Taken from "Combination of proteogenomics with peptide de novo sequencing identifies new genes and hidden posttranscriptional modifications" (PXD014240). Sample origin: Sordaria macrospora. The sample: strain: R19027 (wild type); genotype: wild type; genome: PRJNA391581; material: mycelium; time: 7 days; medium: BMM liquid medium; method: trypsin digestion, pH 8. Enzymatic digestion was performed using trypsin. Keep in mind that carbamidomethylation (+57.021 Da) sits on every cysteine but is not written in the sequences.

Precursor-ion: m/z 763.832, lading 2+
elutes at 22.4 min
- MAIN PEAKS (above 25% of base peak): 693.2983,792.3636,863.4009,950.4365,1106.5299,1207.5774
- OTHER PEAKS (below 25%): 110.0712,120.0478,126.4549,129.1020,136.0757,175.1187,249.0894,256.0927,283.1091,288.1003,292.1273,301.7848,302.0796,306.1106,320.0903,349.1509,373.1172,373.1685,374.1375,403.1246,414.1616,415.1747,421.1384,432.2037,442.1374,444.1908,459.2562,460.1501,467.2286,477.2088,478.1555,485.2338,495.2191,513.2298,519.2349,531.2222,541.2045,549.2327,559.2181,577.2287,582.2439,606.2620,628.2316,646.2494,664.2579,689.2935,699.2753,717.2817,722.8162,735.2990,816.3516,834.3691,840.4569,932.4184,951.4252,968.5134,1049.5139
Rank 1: DGM[Oxidation]TGVSAVSSSPCR
How sure: almost certain, 99%
Modified residues: oxidation on M3 | Molecular formula: C58H99N19O25S2 | Theoretical neutral mass: 1525.6501 Da | Bond coverage: 11 of 14 | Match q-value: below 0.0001 | Species: Sordaria macrospora | Measured neutral mass: 1525.649 Da | Stretches of unproven order: D1-M3, P13-C14
Peak identities: 950.44 [y9]; 693.30 [y6]; 1106.53 [y11]; 863.40 [y8]; 792.36 [y7]; 1207.58 [y12]; 1049.51 [y10]; 320.09 [b3]; 432.20 [y3]; 460.15 [b5-H2O]; 606.26 [y5]; 559.22 [b6-H2O]; 513.23 [b6-CH4SO]; 519.23 [y4]; 478.16 [b5]; 415.17 [y3-NH3]; 717.28 [b8-H2O]; 932.42 [y9-H2O]; 577.23 [b6]; 646.25 [b7-H2O]; 403.12 [b4-H2O]; 175.12 [y1]; 421.14 [b4]; 735.30 [b8]; 414.16 [b5-CH4SO]; 816.35 [b9-H2O]; 549.23 [a6]; 302.08 [b3-H2O]; 256.09 [b3-CH4SO]; 834.37 [b9]; 664.26 [b7]; 306.11 [int GM[Oxidation]T]; 288.10 [int GM[Oxidation]T-H2O]; 249.09 [int M[Oxidation]T]